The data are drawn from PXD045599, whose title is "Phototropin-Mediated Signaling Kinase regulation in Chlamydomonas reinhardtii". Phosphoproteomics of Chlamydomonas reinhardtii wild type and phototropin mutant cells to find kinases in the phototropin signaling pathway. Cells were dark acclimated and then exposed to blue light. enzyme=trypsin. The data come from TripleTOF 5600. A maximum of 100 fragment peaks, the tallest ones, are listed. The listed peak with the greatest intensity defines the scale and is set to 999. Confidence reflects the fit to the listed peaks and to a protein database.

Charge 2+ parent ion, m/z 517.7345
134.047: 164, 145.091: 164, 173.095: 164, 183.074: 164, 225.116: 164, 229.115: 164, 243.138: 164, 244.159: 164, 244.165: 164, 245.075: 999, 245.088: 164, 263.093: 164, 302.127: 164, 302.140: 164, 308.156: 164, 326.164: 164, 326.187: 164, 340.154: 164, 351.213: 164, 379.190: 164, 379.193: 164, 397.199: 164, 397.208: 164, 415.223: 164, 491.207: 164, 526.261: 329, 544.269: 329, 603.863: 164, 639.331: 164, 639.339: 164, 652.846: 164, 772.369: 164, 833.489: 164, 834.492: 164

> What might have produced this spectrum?
EITAELDED (almost certain, 99%)

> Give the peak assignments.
[(134.047, "y1+"), (173.095, "int TA"), (243.138, "b2+"), (263.093, "y2+"), (302.140, "int TAE"), (415.223, "b4+"), (491.207, "y4+"), (526.261, "b5-H2O+"), (544.269, "b5+"), (639.339, "b6-H2O+")]

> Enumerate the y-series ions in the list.
y1, y2 and y4.

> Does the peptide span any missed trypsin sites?
It has none.